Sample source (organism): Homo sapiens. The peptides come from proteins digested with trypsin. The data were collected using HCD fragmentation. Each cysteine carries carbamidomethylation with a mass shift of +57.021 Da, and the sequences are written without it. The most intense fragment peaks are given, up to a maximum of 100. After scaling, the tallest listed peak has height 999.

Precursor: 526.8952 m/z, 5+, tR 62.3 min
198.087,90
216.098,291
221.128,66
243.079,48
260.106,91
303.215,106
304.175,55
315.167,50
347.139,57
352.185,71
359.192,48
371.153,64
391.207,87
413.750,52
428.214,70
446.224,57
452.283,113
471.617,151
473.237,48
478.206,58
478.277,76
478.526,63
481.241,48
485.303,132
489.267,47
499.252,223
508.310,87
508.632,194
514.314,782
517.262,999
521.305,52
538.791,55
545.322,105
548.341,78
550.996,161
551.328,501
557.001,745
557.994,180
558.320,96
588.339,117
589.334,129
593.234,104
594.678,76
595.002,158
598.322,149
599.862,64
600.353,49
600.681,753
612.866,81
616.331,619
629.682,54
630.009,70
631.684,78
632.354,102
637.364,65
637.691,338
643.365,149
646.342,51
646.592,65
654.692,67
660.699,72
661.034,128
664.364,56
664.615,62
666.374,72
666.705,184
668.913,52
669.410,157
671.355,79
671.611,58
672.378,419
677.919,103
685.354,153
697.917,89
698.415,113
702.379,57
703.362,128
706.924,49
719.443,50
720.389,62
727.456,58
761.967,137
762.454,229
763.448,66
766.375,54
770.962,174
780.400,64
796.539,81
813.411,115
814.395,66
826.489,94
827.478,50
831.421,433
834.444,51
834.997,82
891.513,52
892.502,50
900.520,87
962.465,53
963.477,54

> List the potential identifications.
KTESAVSQMQSVIELGRVIRDRK, 99%

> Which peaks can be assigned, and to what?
{"int(SQ-H2O)": 198.087, "int(SQ)": 216.098, "int(QM)": 260.106, "y(2)": 303.215, "int(VSQ)": 315.167, "int(SQM)": 347.139, "b(7)++": 352.185, "b(3)": 359.192, "b(4)-H2O": 428.214, "b(4)": 446.224, "y(11)+++": 452.283, "y(12)+++": 485.303, "a(5)": 489.267, "b(5)-H2O": 499.252, "y(13)+++": 514.314, "b(5)": 517.262, "y(9)-NH3++": 548.341, "y(14)+++": 557.001, "a(6)": 588.339, "b(6)-H2O": 598.322, "y(15)+++": 600.681, "y(10)-NH3++": 612.866, "b(6)": 616.331, "y(16)+++": 643.365, "y(11)-H2O++": 668.913, "y(5)-H2O": 669.410, "y(17)+++": 672.378, "y(11)++": 677.919, "b(7)-H2O": 685.354, "b(7)": 703.362, "y(12)++": 727.456, "y(13)-H2O++": 761.967, "y(13)-NH3++": 762.454, "y(13)++": 770.962, "b(8)-H2O": 813.411, "b(8)-NH3": 814.395, "y(14)-NH3++": 826.489, "b(8)": 831.421, "y(14)++": 834.997, "y(15)-H2O++": 891.513, "y(15)++": 900.520, "b(9)": 962.465, "b(9) isotope": 963.477}

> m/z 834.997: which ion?
The identity of the m/z 834.997 peak is y(14)++: the last 14 residues (QSVIELGRVIRDRK), charge 2+.